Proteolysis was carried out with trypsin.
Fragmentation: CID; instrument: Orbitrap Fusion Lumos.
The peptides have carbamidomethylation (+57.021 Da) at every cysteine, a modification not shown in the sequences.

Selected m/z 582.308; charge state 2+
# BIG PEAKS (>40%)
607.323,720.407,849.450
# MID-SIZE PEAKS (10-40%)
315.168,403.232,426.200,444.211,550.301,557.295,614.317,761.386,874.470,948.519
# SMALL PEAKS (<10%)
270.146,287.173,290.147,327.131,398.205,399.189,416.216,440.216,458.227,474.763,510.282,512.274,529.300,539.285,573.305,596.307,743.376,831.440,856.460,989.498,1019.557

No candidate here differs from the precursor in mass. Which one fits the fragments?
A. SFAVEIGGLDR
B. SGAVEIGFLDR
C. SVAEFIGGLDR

It is B, SGAVEIGFLDR. Number of matched b and y ions: 5 for A, 17 for B and 5 for C.

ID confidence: 99%
Labelled peaks: 287.173 -> a4, 290.147 -> y2, 315.168 -> b4, 403.232 -> y3, 416.216 -> a5, 426.200 -> b5-H2O, 444.211 -> b5, 474.763 -> y8++, 510.282 -> y9++, 529.300 -> a6, 539.285 -> b6-H2O, 550.301 -> y4, 557.295 -> b6, 573.305 -> precursor-H2O++, 596.307 -> b7-H2O, 607.323 -> y5, 614.317 -> b7, 720.407 -> y6, 743.376 -> b8-H2O, 761.386 -> b8, 831.440 -> y7-H2O, 849.450 -> y7, 856.460 -> b9-H2O, 874.470 -> b9, 948.519 -> y8, 989.498 -> b10, 1019.557 -> y9